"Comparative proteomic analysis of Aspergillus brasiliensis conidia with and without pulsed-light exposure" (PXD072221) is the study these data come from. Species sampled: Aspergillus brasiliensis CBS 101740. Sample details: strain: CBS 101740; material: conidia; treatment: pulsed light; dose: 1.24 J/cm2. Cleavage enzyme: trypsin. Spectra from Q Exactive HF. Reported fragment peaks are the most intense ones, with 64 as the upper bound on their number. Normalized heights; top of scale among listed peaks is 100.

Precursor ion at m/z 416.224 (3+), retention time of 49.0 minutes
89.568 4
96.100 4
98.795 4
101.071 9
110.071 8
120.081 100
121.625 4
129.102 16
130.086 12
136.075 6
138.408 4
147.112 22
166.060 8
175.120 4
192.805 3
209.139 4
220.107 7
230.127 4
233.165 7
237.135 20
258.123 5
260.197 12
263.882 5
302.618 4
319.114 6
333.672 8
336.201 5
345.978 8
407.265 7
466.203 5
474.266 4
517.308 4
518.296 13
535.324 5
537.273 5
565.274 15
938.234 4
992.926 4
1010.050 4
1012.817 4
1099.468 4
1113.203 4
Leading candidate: VHVGDGFQFLK (prob. 0.99)
PTMs: none; Molecular formula: C59H87N15O15; Intensity explained: 65%; Cleavages seen: 7 of 10; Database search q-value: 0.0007; Protein match: PABS domain-containing protein (ASPBRDRAFT_194500, A0A1L9UP84); Protein positions: 144-154; Protein's organism: Aspergillus brasiliensis; Stretches of unproven order: V1-H2, G4-G6
Fragment matches:
mz,ion
147.112,y1
260.197,y2
407.265,y3
535.324,y4
237.135,b2
336.201,b3
565.274,b6
129.102,y1-18
130.086,y1-17
518.296,y4-17
209.139,a2
537.273,a6
101.071,imm Q
110.071,imm H
120.081,imm F